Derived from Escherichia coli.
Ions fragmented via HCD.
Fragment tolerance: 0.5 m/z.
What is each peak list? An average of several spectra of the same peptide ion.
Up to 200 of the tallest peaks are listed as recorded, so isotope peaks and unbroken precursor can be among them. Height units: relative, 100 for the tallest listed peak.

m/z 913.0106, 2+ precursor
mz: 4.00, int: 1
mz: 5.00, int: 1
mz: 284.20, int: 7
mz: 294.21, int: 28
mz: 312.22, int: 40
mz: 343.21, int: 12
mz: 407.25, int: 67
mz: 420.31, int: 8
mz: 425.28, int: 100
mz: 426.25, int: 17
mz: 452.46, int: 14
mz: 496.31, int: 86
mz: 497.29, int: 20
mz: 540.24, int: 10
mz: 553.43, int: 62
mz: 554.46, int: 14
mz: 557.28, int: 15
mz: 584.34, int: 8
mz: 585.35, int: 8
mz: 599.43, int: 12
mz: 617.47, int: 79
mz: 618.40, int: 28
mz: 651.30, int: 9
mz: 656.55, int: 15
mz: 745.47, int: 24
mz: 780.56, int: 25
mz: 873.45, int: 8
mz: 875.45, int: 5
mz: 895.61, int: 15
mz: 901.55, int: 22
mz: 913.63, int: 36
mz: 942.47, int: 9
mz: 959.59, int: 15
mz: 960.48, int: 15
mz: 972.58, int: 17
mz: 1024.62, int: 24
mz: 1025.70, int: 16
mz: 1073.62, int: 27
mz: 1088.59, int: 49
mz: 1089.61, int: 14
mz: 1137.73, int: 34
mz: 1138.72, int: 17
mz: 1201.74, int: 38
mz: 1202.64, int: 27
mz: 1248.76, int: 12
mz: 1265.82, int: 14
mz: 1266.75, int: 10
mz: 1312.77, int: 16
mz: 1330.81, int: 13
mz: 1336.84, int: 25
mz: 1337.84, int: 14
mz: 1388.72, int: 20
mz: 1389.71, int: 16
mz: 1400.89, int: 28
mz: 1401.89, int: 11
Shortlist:
- Q[Gln->pyro-Glu]VTIAQLEDVKPLLM[Oxidation]K - almost certain, 99%
Modified residues: cyclisation to pyroglutamate on Q1 and oxidation on M15 | Molecular formula: C82H141N19O25S | Explained intensity: 57% | Protein match: High-affinity zinc uptake system protein ZnuA (znuA, P39172) | Residues: 101-116 | Organism: Escherichia coli | Residues whose order the peaks leave open: Q1-T3, D9-V10, P12-L13, L14-K16
Peak identities:
  425.28 b_4
  496.31 b_5
  617.47 y_5
  407.25 y_3
  1088.59 y_9
  312.22 b_3
  1201.74 y_10
  1400.89 y_12
  294.21 y_2 or b_3-H2O
  618.40 y_5 M+1
  1202.64 y_10 M+1
  745.47 y_6
  497.29 b_5 M+1
  426.25 b_4 M+1
  1312.77 y_11-NH3
  959.59 y_8
  656.55 y_11-H2O^2
  1089.61 y_9 M+1
  599.43 y_5-H2O
  1401.89 y_12 M+1
  284.20 a_3